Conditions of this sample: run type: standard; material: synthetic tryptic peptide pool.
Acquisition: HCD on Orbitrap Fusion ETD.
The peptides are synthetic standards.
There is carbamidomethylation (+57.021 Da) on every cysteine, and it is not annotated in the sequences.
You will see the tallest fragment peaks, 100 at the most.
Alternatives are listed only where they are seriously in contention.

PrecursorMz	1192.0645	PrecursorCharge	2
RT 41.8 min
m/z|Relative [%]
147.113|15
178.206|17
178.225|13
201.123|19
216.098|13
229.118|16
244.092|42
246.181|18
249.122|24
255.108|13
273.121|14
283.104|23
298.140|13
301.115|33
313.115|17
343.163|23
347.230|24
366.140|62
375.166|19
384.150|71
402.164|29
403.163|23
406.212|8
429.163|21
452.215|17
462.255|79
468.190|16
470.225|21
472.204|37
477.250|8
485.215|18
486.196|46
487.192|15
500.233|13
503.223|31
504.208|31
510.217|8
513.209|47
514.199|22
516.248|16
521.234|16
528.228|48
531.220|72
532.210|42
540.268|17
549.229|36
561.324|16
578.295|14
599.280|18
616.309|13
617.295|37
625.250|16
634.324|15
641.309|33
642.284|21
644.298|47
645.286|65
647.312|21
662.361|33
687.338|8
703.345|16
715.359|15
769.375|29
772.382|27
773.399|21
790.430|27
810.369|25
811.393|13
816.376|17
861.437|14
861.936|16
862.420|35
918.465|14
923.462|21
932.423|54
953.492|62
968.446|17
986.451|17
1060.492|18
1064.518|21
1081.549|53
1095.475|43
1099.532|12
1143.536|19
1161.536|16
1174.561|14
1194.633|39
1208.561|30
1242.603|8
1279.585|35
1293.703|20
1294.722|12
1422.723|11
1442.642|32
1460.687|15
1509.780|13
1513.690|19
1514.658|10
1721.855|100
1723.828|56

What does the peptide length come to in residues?
21 residues.

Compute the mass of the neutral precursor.
The m/z less the proton mass (1.00728), all multiplied by 2, is 2382.114 Da.

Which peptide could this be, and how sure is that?
DINESTPLAYALYCGHTACVK (highly likely, 90%)

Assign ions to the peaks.
mz,ion
147.11,y1
246.18,y2
406.21,y3
477.25,y4
578.30,y5
715.36,y6
772.38,y7
932.42,y8
1095.48,y9
1208.56,y10
1279.59,y11
1442.64,y12
1513.69,y13
1723.83,y15
862.42,y15^2+
229.12,b2
343.16,b3
472.20,b4
642.28,b6-H2O
923.46,b9-H2O
201.12,a2
773.40,y7 iso1